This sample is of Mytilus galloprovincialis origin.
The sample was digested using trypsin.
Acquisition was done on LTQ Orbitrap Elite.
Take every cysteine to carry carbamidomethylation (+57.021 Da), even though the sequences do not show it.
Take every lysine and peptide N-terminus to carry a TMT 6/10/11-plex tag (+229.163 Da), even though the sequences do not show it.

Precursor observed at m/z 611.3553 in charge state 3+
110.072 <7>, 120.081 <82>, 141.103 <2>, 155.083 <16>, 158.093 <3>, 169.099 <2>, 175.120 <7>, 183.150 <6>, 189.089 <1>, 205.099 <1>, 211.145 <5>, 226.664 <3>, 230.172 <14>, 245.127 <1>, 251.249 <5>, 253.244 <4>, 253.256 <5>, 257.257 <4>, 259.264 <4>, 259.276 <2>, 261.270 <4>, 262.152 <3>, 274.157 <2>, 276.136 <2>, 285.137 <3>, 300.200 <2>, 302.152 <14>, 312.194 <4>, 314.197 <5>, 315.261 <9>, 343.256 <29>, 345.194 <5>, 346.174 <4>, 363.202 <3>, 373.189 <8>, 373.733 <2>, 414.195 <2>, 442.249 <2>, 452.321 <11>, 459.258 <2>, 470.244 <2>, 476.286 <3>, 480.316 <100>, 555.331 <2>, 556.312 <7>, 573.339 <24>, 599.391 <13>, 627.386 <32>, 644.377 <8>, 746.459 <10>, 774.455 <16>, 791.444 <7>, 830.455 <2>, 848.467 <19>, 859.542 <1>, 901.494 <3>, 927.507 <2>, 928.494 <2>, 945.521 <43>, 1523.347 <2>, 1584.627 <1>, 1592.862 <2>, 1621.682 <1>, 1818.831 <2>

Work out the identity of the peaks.
175.120,y1 +R
262.152,y2 +S
363.202,y3 +T
476.286,y4 +L
573.339,y5 +P
644.377,y6 +A
791.444,y7 +F
848.467,y8 +G
945.521,y9 +P
343.256,b1 +L
480.316,b2 +H
627.386,b3 +F
314.197,b3^2
774.455,b4 +F
158.093,y1-17
245.127,y2-17
345.194,y3-18
346.174,y3-17
459.258,y4-17
555.331,y5-18
556.312,y5-17
830.455,y8-18
927.507,y9-18
928.494,y9-17
315.261,a1
452.321,a2
599.391,a3
746.459,a4
141.103,AP-28 internal
155.083,PG internal
169.099,AP internal
183.150,IP-28 internal
189.089,TS internal
205.099,GF internal
211.145,IP internal
276.136,GFA internal
285.137,HF internal
302.152,PGF internal
312.194,PLT internal
373.189,PGFA internal
470.244,PGFAP internal
110.072,imm(H)
120.081,imm(F)
230.172,intact tag

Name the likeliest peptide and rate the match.
LHFFIPGFAPLTSR
How sure: 99%

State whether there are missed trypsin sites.
None were missed.

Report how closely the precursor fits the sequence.
Error in ppm: +5.1 (calculated m/z 611.3522).

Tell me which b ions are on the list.
b1, b2, b3 and b4.

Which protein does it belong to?
Tubulin beta chain (MGAL_10B062754, A0A8B6FS13), residues 263 to 276; the same sequence is also encoded elsewhere (other genes: 1).